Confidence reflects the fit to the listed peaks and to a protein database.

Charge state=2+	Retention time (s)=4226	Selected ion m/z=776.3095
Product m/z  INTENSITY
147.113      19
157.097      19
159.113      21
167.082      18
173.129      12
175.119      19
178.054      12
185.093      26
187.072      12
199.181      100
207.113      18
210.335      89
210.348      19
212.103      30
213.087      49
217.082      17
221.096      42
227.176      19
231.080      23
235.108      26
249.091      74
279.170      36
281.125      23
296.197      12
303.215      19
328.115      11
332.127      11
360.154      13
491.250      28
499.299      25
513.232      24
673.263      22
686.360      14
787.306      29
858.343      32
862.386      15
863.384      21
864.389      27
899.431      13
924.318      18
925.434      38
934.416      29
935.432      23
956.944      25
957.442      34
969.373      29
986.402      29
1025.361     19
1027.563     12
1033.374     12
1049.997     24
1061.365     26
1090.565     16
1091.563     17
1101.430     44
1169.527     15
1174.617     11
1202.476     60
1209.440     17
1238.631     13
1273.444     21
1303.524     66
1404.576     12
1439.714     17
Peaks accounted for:
b2 249.09
y11 1303.52
y10 1202.48
y9 1101.43
a2 221.10
y2 279.17
y7 858.34
y8-NH3 969.37
y6 787.31
y8 986.40
b2-CH4SO 185.09
y4 513.23
b2-H2O 231.08
y5 673.26
b11 1273.44
b11-CH4SO 1209.44
y12 1404.58
b3-H2O 332.13
Likeliest peptide: M[Oxidation]TTTDQANC[Carbamidomethyl]PDFL plus a sodium ion in place of a proton (+21.982 Da), site not determined (very likely, 90%)
Source protein: Apolipoprotein D (Apod, P51910)
Residues: 177-189
Protein's organism: Mus musculus

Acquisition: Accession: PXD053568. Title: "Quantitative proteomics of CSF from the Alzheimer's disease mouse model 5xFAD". In terms of species, the sample is from Mus musculus. Recorded for this sample: material: cerebrospinal fluid. Digest: trypsin. Instrument = Q Exactive HF; fragmentation = HCD.